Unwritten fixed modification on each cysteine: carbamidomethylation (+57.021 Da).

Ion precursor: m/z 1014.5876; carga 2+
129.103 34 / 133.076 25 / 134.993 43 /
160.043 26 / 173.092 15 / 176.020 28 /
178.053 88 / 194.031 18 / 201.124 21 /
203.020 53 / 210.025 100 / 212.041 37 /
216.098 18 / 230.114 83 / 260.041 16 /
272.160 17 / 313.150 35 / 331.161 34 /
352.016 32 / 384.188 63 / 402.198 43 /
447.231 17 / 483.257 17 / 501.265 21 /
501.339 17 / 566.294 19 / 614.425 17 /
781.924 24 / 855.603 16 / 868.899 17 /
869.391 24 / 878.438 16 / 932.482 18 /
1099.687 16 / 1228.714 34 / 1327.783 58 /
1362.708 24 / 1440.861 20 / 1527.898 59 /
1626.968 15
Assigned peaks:
501.339	y4
614.425	y5 +L
855.603	y7 +LK
1228.714	y10 +EED
1327.783	y11 +V
1440.861	y12 +I
1527.898	y13 +S
1626.968	y14 +V
230.114	b2 +TQ
331.161	b3 +T
402.198	b4 +A
501.265	b5 +V
129.103	y1-H2O
313.150	b3-H2O
384.188	b4-H2O
483.257	b5-H2O
173.092	int. TA
201.124	int. SI
272.160	int. TAV
Candidate: TQTAVSIVEEDLKLLQLK (0.99)
Mods: none
Error: +4.5 ppm
Precursor neutral mass: 2027.161 Da

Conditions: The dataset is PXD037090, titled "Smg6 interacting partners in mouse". The sample was prepared from Mus musculus. The sample: material: testis lysate; treatment: immunoprecipitation with anti-SMG6. Digestion enzyme: trypsin. Mass spectrometer LTQ Orbitrap Elite, fragmentation HCD.